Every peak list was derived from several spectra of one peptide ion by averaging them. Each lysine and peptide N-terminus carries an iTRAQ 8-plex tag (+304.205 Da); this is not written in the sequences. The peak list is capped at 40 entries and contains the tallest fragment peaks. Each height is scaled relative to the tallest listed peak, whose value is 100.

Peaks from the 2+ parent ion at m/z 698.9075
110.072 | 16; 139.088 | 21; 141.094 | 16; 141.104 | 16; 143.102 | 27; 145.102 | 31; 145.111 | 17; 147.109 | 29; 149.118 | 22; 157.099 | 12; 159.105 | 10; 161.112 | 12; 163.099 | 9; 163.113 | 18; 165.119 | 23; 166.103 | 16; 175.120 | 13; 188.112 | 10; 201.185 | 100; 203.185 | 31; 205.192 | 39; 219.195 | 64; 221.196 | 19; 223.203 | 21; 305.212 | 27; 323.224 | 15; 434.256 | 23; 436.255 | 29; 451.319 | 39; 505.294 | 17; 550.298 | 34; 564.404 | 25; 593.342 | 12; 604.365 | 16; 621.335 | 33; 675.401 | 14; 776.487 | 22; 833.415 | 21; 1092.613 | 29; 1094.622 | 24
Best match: MNAPDIK, probability 99%
Calculated monoisotopic mass: 1395.8005 Da | Backbone bonds with an ion: 5 of 6
Assignments:
mz,ion
305.212,intact tag
436.255,b1
451.319,y1
550.298,b2
564.404,y2
593.342,a3
621.335,b3
776.487,y4
833.415,b5

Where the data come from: The sample analysed here came from Escherichia coli. Fragmented using HCD.